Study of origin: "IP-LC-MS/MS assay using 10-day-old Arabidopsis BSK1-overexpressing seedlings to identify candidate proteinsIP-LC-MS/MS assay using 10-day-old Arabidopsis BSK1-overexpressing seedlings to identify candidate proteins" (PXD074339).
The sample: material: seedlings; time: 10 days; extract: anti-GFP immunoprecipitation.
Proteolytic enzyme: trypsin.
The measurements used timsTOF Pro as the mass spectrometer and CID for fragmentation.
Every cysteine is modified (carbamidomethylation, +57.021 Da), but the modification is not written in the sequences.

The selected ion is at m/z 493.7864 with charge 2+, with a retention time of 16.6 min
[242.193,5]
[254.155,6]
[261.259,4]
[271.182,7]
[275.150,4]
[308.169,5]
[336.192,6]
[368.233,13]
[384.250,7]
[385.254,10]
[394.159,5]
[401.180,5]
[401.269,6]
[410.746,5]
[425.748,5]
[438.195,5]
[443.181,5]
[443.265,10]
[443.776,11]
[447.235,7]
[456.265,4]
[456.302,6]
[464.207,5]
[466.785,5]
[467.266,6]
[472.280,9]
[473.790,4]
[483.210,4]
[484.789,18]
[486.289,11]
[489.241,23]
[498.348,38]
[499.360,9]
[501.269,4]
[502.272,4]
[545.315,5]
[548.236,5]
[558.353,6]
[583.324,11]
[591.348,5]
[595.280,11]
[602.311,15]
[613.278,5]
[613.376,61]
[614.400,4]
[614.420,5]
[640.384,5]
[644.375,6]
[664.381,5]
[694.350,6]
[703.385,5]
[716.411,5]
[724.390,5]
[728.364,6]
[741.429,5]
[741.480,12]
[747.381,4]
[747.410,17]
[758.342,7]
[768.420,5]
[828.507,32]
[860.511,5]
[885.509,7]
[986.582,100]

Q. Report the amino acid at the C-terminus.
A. Arginine, R.

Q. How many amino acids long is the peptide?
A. The peptide is 9 residues long.

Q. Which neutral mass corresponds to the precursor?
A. First m/z − 1.00728, then × 2: 985.558 Da.

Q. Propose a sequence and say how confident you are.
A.
#1 TGSKDLPIR [near certain]

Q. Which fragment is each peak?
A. {"y2-NH3": 271.182, "y3-NH3": 368.233, "y3": 385.254, "y8²⁺": 443.265, "precursor-H2O²⁺": 484.789, "b5": 489.241, "y4": 498.348, "b6": 602.311, "y5": 613.376, "y6": 741.480, "y7": 828.507, "y8": 885.509}

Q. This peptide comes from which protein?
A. Allene oxide synthase, chloroplastic (CYP74A, Q96242), residues 47 to 55; the same sequence is also encoded elsewhere (other genes: 3).

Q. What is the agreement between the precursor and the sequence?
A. Since the calculated m/z is 493.7851, the error works out to +2.6 ppm.

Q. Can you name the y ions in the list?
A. y3, y4, y5, y6, y7 and y8.

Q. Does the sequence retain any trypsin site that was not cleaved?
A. 1 in total, after K4.